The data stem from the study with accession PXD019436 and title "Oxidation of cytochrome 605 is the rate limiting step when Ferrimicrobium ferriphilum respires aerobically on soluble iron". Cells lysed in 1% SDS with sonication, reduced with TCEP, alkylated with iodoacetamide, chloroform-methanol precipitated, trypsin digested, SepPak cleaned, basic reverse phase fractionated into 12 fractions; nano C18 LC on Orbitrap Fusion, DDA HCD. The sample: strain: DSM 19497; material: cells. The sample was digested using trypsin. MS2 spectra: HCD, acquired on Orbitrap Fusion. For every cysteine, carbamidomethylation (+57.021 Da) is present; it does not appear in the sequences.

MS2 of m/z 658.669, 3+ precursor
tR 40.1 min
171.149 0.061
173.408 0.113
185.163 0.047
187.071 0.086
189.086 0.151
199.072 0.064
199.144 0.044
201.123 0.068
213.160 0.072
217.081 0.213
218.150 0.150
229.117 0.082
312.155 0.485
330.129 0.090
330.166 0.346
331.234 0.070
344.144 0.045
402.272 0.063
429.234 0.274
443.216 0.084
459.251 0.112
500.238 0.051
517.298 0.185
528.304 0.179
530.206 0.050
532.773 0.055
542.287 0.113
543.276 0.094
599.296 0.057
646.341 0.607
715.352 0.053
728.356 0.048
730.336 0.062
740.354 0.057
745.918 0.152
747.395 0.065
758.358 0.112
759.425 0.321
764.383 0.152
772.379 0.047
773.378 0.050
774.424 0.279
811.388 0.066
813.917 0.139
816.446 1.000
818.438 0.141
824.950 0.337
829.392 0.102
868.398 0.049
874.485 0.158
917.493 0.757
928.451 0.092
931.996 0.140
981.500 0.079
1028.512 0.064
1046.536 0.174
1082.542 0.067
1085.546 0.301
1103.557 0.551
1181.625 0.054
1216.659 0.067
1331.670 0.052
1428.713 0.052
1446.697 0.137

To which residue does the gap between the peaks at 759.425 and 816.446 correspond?
A residue mass of 57.021, that of glycine (G), matches the observed gap of 57.021.

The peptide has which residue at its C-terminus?
K = lysine.

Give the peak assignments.
816.446 -> y8, 917.493 -> y9, 646.341 -> y6, 1103.557 -> y11, 312.155 -> b3-H2O, 330.166 -> b3, 759.425 -> y7, 1085.546 -> y11-H2O, 429.234 -> b4, 217.081 -> b2, 517.298 -> y5, 528.304 -> b5, 1046.536 -> y10, 764.383 -> y15-H2O(2+), 189.086 -> a2, 218.150 -> y2, 813.917 -> y16-H2O(2+), 1446.697 -> y14, 758.358 -> b7, 459.251 -> y9(2+), 543.276 -> y11-H2O(2+), 330.129 -> int. VDD, 187.071 -> int. GE, 443.216 -> int. VDDL, 229.117 -> int. DL, 213.160 -> int. IV, 331.234 -> y3, 201.123 -> y2-NH3, 199.072 -> b2-H2O, 402.272 -> y4, 171.149 -> int. VV-CO, 1331.670 -> y13, 773.378 -> y15(2+), 185.163 -> int. IV-CO, 344.144 -> int. DDL, 199.144 -> int. VV

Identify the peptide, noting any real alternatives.
DTIVVDDLGETGLEDAIAK, 0.99

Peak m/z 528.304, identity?
Assignment for m/z 528.304: b5, i.e. the first 5 residues (DTIVV), charge 1+.